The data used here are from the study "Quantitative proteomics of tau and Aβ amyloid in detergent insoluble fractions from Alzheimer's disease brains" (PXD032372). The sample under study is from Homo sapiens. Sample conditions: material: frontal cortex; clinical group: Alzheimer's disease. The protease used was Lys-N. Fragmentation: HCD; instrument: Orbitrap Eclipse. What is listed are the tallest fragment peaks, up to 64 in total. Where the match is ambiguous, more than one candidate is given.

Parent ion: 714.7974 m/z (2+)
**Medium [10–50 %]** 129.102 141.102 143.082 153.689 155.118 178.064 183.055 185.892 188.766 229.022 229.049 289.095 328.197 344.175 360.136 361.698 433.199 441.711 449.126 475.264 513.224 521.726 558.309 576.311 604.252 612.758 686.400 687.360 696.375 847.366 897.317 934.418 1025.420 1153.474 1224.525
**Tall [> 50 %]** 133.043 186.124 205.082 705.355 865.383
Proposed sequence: (cam)-KAAFTEC(cam)C(cam)QAAD
Chance of being right: 0.60
Runners-up: K(cam)AAFTEC(cam)C(cam)QAAD, 0.25; something else, 0.15
The doubt is over which residue is modified.
Protein match: Albumin (ALB, P02768) | Species: Homo sapiens | Measured neutral mass: 1427.580 Da
Peak annotations (first sequence): 205.082 (y2 +AD), 186.124 (b1 +(cam)-K), 328.197 (b3 +AA), 475.264 (b4 +F), 576.311 (b5 +T), 705.355 (b6 +E), 865.383 (b7 +C(cam)), 433.199 (b7++), 1025.420 (b8 +C(cam)), 1153.474 (b9 +Q), 1224.525 (b10 +A), 612.758 (b10++), 558.309 (b5-H2O), 344.175 (b6-H2O++), 847.366 (b7-H2O), 604.252 (b10-NH3++), 143.082 (int. AA), 289.095 (int. C(cam)Q), 449.126 (int. C(cam)C(cam)Q), 133.043 (Imm-C(cam))